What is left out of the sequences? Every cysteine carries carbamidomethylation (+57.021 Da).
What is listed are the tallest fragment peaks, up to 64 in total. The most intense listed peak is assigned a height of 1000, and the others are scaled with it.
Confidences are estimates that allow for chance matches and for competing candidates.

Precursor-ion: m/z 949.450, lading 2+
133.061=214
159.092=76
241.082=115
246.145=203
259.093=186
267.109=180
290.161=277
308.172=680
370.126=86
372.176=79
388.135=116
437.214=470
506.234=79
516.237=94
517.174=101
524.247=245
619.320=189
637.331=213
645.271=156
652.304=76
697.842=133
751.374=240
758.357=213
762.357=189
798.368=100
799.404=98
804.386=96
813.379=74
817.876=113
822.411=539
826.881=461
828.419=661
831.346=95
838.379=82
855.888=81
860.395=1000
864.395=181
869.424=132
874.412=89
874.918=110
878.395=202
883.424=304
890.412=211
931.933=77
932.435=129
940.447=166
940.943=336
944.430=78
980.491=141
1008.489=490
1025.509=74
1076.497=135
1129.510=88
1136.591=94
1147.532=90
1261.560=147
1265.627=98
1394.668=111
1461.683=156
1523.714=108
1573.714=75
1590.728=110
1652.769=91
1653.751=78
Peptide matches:
1) GLHESLNAWKEEEELN (99%)
Modifications: none
Elemental formula: C82H124N22O30
Theoretical neutral mass: 1896.8854 Da
Bond coverage: 14 of 15
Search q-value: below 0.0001
Identified fragments:
133.061=214 "y1"
159.092=76 "imm(W)"
241.082=115 "EE-H2O internal"
246.145=203 "y2"
259.093=186 "EE internal"
267.109=180 "HE internal"
290.161=277 "b3-H2O"
308.172=680 "b3"
370.126=86 "EEE-H2O internal"
372.176=79 "EEL internal"
388.135=116 "EEE internal"
437.214=470 "b4"
506.234=79 "b5-H2O"
516.237=94 "n/a"
517.174=101 "EEEE internal"
524.247=245 "b5"
619.320=189 "b6-H2O"
637.331=213 "b6"
645.271=156 "n/a"
652.304=76 "n/a"
697.842=133 "b12++"
751.374=240 "b7"
758.357=213 "n/a"
762.357=189 "b13++"
798.368=100 "n/a"
799.404=98 "n/a"
804.386=96 "n/a"
813.379=74 "n/a"
817.876=113 "b14-H2O++"
822.411=539 "b8"
826.881=461 "b14++"
828.419=661 "n/a"
831.346=95 "n/a"
838.379=82 "n/a"
855.888=81 "y14-NH3++"
860.395=1000 "n/a"
864.395=181 "y14++"
869.424=132 "n/a"
874.412=89 "b15-H2O++"
874.918=110 "b15-NH3++"
878.395=202 "n/a"
883.424=304 "b15++"
890.412=211 "y7"
931.933=77 "n/a"
932.435=129 "n/a"
940.447=166 "precursor-H2O++"
940.943=336 "precursor-NH3++"
944.430=78 "n/a"
980.491=141 "a9"
1008.489=490 "b9"
1025.509=74 "n/a"
1076.497=135 "y8"
1129.510=88 "y9-H2O"
1136.591=94 "b10"
1147.532=90 "y9"
1261.560=147 "y10"
1265.627=98 "b11"
1394.668=111 "b12"
1461.683=156 "y12"
1523.714=108 "b13"
1573.714=75 "y13-NH3"
1590.728=110 "y13"
1652.769=91 "b14"
1653.751=78 "n/a"

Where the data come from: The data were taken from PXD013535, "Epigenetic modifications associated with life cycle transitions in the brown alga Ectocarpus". Sample origin: Ectocarpus siliculosus. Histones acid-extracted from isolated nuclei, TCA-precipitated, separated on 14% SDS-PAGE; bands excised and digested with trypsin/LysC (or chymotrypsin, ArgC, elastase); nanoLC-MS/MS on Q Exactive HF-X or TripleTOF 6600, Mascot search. Sample conditions: strain: Ec32; material: histones from isolated nuclei; extract: acid-extracted histones, SDS-PAGE gel band, protease digest. Protease used: trypsin. Spectra from Q Exactive HF-X, fragmentation method HCD.